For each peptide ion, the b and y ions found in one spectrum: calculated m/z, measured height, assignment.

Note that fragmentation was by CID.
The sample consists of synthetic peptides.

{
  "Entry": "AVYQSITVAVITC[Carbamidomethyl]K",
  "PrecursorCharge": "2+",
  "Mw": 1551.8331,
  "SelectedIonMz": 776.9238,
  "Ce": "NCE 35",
  "ions": [[307.1435, 87, "y2"], [334.1761, 36, "b3"], [408.1911, 474, "y3"], [446.2520, 4, "y8++"], [462.2347, 45, "b4"], [521.2752, 558, "y4"], [546.3101, 29, "y10++"], [549.2667, 89, "b5"], [610.3394, 67, "y11++"], [620.3436, 406, "y5"], [662.3508, 266, "b6"], [691.3807, 1000, "y6"], [691.8710, 1000, "y12++"], [741.4053, 59, "y13++"], [763.3985, 126, "b7"], [790.4492, 254, "y7"], [862.4669, 120, "b8"], [891.4968, 758, "y8"], [933.5040, 147, "b9"], [1004.5809, 215, "y9"], [1032.5724, 318, "b10"], [1091.6129, 365, "y10"], [1145.6565, 311, "b11"], [1219.6715, 106, "y11"], [1246.7042, 64, "b12"], [1382.7349, 30, "y12"], [1406.7349, 105, "b13"]]
}

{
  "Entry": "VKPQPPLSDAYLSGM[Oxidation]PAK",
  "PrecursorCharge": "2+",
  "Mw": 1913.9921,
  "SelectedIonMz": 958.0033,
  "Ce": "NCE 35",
  "ions": [[315.2027, 25, "y3"], [325.2234, 2, "b3"], [453.2820, 14, "b4"], [462.2381, 6, "y4"], [517.2875, 1, "b10++"], [519.2595, 21, "y5"], [534.7551, 7, "y10++"], [550.3348, 14, "b5"], [578.2712, 2, "y11++"], [606.2916, 36, "y6"], [647.3875, 3, "b6"], [655.3611, 13, "b12++"], [683.3396, 19, "y13++"], [719.3756, 32, "y7"], [727.3879, 17, "b14++"], [731.8660, 1000, "y14++"], [760.4716, 19, "b7"], [795.8953, 15, "y15++"], [800.9056, 34, "b15++"], [844.4216, 917, "y16++"], [847.5036, 9, "b8"], [849.4320, 5, "b16++"], [882.4390, 19, "y8"], [884.9506, 14, "b17++"], [908.4691, 41, "y17++"], [953.4761, 1, "y9"], [962.5306, 1, "b9"], [1033.5676, 11, "b10"], [1068.5031, 22, "y10"], [1155.5350, 13, "y11"], [1196.6310, 15, "b11"], [1268.6191, 3, "y12"], [1309.7151, 23, "b12"], [1365.6719, 36, "y13"], [1396.7471, 9, "b13"], [1453.7686, 6, "b14"], [1462.7246, 407, "y14"], [1590.7832, 8, "y15"], [1600.8040, 16, "b15"], [1687.8359, 34, "y16"]]
}

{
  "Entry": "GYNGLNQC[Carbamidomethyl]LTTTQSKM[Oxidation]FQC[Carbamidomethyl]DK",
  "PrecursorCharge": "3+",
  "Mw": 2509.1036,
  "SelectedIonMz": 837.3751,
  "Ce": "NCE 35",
  "ions": [[262.1397, 4, "y2"], [275.6181, 1, "y4++"], [335.1350, 15, "b3"], [349.1523, 3, "y5++"], [392.1565, 18, "b4"], [422.1704, 16, "y3"], [505.2405, 26, "b5"], [530.2335, 20, "y8++"], [550.2290, 28, "y4"], [594.2628, 18, "y9++"], [619.2834, 20, "b6"], [644.7867, 26, "y10++"], [695.3105, 84, "y11++"], [697.2974, 18, "y5"], [745.8344, 118, "y12++"], [747.3420, 55, "b7"], [802.3763, 105, "y13++"], [844.3328, 8, "y6"], [882.3917, 281, "y14++"], [907.3727, 8, "b8"], [907.4140, 8, "b16++"], [946.4210, 295, "y15++"], [972.4277, 20, "y7"], [980.9482, 2, "b17++"], [1003.4424, 1000, "y16++"], [1020.4567, 8, "b9"], [1044.9775, 7, "b18++"], [1059.9845, 188, "y17++"], [1088.4952, 559, "y18++"], [1121.5044, 10, "b10"], [1124.9928, 6, "b19++"], [1145.5167, 205, "y19++"], [1187.5183, 4, "y9"], [1222.5521, 3, "b11"], [1227.0483, 3, "y20++"], [1288.5660, 4, "y10"], [1389.6138, 2, "y11"], [1451.6583, 5, "b13"], [1490.6614, 2, "y12"], [1538.6904, 1, "b14"], [1603.7455, 1, "y13"], [1891.8347, 1, "y15"]]
}

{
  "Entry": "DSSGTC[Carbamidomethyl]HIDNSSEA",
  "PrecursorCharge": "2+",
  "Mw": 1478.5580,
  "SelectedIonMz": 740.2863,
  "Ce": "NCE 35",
  "ions": [[219.0975, 18, "y2"], [290.0983, 7, "b3"], [306.1296, 70, "y3"], [347.1198, 3, "b4"], [373.1321, 2, "b7++"], [393.1616, 70, "y4"], [448.1674, 19, "b5"], [487.1876, 3, "b9++"], [507.2045, 59, "y5"], [544.2091, 9, "b10++"], [587.7251, 82, "b11++"], [595.7408, 45, "y11++"], [608.1981, 29, "b6"], [622.2314, 220, "y6"], [631.2411, 118, "b12++"], [639.2568, 173, "y12++"], [682.7728, 115, "y13++"], [695.7624, 1000, "b13++"], [735.3156, 2, "y7"], [745.2570, 5, "b7"], [858.3411, 155, "b8"], [872.3745, 35, "y8"], [973.3680, 237, "b9"], [1032.4052, 65, "y9"], [1087.4109, 251, "b10"], [1133.4528, 26, "y10"], [1174.4430, 253, "b11"], [1190.4742, 31, "y11"], [1261.4750, 287, "b12"], [1277.5062, 11, "y12"], [1364.5383, 1, "y13"]]
}

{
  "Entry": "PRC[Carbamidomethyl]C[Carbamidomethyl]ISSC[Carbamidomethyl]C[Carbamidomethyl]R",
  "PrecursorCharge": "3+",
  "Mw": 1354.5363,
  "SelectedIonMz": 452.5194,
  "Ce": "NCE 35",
  "ions": [[168.0784, 2, "y2++"], [175.1190, 53, "y1"], [207.5995, 8, "b3++"], [248.0938, 32, "y3++"], [254.1611, 43, "b2"], [287.6149, 185, "b4++"], [291.6098, 86, "y4++"], [335.1258, 247, "y5++"], [335.1496, 247, "y2"], [344.1569, 353, "b5++"], [387.6729, 376, "b6++"], [391.6678, 48, "y6++"], [414.1918, 81, "b3"], [431.1889, 188, "b7++"], [471.6831, 19, "y7++"], [495.1802, 256, "y3"], [511.2043, 25, "b8++"], [551.6985, 68, "y8++"], [574.2225, 298, "b4"], [582.2123, 558, "y4"], [591.2195, 40, "b9++"], [629.7490, 88, "y9++"], [669.2443, 1000, "y5"], [687.3065, 163, "b5"], [774.3386, 39, "b6"], [782.3284, 22, "y6"], [861.3705, 7, "b7"], [942.3590, 3, "y7"], [1021.4012, 1, "b8"]]
}

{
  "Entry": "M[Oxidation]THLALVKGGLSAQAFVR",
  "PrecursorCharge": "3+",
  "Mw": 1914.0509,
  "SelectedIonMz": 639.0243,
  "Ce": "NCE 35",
  "ions": [[211.1315, 32, "y3++"], [249.0903, 53, "b2"], [250.1203, 41, "b4++"], [274.1874, 50, "y2"], [342.1809, 72, "b6++"], [346.1979, 11, "y6++"], [386.1493, 157, "b3"], [421.2558, 155, "y3"], [446.2560, 61, "y8++"], [484.2733, 117, "b9++"], [492.2929, 275, "y4"], [499.2333, 264, "b4"], [503.2774, 212, "y10++"], [512.7841, 125, "b10++"], [567.3250, 550, "y11++"], [569.3260, 130, "b11++"], [570.2704, 219, "b5"], [616.8591, 573, "y12++"], [620.3515, 1000, "y5"], [648.3607, 94, "b13++"], [673.4012, 274, "y13++"], [683.3545, 297, "b6"], [691.3886, 389, "y6"], [708.9197, 439, "y14++"], [712.3900, 95, "b14++"], [765.4617, 563, "y15++"], [778.4206, 778, "y7"], [782.4229, 684, "b7"], [821.4427, 129, "b16++"], [833.9912, 602, "y16++"], [870.9769, 106, "b17++"], [884.5151, 132, "y17++"], [891.5047, 186, "y8"], [910.5179, 110, "b8"], [948.5261, 197, "y9"], [967.5394, 14, "b9"], [1005.5476, 630, "y10"], [1024.5608, 20, "b10"], [1133.6426, 58, "y11"], [1137.6449, 36, "b11"], [1224.6769, 8, "b12"], [1232.7109, 3, "y12"], [1295.7140, 4, "b13"], [1416.8322, 4, "y14"]]
}

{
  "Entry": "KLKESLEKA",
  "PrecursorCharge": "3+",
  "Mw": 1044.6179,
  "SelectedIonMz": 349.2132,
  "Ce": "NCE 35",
  "ions": [[174.0999, 2, "y3++"], [218.1499, 78, "y2"], [230.6419, 26, "y4++"], [242.1863, 126, "b2"], [250.1656, 41, "b4++"], [274.1579, 40, "y5++"], [293.6816, 28, "b5++"], [347.1925, 7, "y3"], [370.2813, 30, "b3"], [402.7267, 89, "y7++"], [414.7449, 49, "b7++"], [459.2687, 1000, "y8++"], [460.2766, 106, "y4"], [478.7924, 104, "b8++"], [499.3239, 14, "b4"], [547.3086, 68, "y5"], [586.3559, 6, "b5"], [676.3512, 43, "y6"], [699.4399, 5, "b6"], [828.4825, 9, "b7"]]
}

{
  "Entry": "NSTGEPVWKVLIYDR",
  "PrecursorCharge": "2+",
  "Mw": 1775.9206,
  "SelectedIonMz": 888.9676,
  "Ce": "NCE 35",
  "ions": [[290.1459, 13, "y2"], [303.1299, 21, "b3"], [360.1514, 7, "b4"], [453.2092, 120, "y3"], [489.1940, 50, "b5"], [500.2484, 9, "b9++"], [566.2933, 119, "y4"], [586.2467, 28, "b6"], [596.3478, 15, "y9++"], [606.3246, 9, "b11++"], [644.8743, 334, "y10++"], [662.8666, 9, "b12++"], [679.3774, 260, "y5"], [685.3151, 44, "b7"], [709.3956, 26, "y11++"], [737.9062, 120, "y12++"], [744.3983, 19, "b13++"], [778.4457, 257, "y6"], [788.4301, 274, "y13++"], [831.9461, 161, "y14++"], [871.3945, 286, "b8"], [906.5407, 221, "y7"], [999.4894, 46, "b9"], [1092.6200, 291, "y8"], [1098.5579, 91, "b10"], [1191.6885, 48, "y9"], [1211.6418, 71, "b11"], [1288.7412, 1000, "y10"], [1324.7260, 97, "b12"], [1417.7838, 25, "y11"], [1474.8053, 115, "y12"], [1487.7893, 14, "b13"], [1575.8529, 28, "y13"], [1602.8163, 128, "b14"], [1662.8850, 2, "y14"]]
}